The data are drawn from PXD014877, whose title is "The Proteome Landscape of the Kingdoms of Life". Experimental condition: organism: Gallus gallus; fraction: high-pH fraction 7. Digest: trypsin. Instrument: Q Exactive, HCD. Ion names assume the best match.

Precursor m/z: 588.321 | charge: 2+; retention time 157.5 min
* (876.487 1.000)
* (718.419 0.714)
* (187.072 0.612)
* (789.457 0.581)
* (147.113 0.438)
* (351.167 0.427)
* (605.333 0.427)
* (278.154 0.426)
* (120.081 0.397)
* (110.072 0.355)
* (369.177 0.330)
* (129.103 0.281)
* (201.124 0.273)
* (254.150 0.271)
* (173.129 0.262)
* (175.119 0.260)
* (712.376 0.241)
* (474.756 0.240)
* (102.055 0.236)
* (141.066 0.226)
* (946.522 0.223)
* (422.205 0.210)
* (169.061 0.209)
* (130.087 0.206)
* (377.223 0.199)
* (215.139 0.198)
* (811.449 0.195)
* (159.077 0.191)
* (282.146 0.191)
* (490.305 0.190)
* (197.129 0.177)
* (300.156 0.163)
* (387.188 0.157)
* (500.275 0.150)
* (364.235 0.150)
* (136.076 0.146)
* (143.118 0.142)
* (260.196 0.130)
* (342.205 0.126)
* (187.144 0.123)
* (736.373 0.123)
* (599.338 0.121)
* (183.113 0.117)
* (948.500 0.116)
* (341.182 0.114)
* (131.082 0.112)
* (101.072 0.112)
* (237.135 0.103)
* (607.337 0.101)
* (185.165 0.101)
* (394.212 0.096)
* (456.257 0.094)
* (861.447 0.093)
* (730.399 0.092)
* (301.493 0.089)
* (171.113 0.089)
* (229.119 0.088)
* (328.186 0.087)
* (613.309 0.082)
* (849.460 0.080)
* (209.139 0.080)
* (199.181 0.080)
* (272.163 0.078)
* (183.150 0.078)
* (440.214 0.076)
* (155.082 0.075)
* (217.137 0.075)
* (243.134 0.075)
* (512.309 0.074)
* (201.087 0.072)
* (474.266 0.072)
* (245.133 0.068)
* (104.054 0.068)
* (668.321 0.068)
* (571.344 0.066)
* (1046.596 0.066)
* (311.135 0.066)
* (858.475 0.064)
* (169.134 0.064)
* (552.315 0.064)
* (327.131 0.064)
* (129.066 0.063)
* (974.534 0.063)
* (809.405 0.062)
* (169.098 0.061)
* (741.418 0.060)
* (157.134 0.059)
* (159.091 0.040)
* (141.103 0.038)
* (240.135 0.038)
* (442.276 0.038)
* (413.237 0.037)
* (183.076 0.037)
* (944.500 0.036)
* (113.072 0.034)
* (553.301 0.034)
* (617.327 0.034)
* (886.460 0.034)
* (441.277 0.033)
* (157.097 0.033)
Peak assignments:
147.11,y1 +K
278.15,y2 +M
377.22,y3 +V
490.31,y4 +L
605.33,y5 +D
718.42,y6 +L
789.46,y7 +A
876.49,y8 +S
1046.60,y10 +GL
187.07,b2 +EG
300.16,b3 +L
387.19,b4 +S
129.10,y1-H2O
130.09,y1-NH3
858.48,y8-H2O
169.06,b2-H2O
282.15,b3-H2O
369.18,b4-H2O
440.21,b5-H2O
553.30,b6-H2O
668.32,b7-H2O
102.06,a1
159.08,a2
272.16,a3
143.12,internal GL-CO
171.11,internal GL
173.13,internal LS-CO
183.11,internal LS-H2O
201.12,internal LS
229.12,internal LD
328.19,internal DLV
342.21,internal LDL
413.24,internal ALDL
104.05,imm. M
Potential peptides:
- EGLSALDLVMK - 0.99
Mods: none | Elemental formula: C51H90N12O17S | Calculated monoisotopic mass: 1174.6268 Da | Cleavages seen: 10 of 10 | Stretches of unproven order: none